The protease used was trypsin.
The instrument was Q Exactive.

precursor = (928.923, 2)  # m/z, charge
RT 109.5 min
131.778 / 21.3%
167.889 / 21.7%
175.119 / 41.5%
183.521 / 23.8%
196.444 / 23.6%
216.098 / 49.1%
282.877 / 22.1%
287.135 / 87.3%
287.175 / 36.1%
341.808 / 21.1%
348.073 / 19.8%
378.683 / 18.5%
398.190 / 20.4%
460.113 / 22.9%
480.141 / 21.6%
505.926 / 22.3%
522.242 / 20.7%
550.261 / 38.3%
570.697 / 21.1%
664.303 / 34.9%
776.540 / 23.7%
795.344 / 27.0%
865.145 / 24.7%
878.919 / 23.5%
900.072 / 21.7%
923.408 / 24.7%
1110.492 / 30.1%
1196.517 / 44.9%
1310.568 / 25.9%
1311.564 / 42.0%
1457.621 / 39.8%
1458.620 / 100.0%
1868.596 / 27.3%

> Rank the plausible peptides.
1. TGGAIFNSWQMNPYDR, 0.99

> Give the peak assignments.
287.135 -> b4; 216.098 -> b3; 1196.517 -> y9; 175.119 -> y1; 1457.621 -> y11; 550.261 -> y4; 664.303 -> y5; 795.344 -> y6; 1310.568 -> y10; 923.408 -> y7

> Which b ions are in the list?
b3 and b4.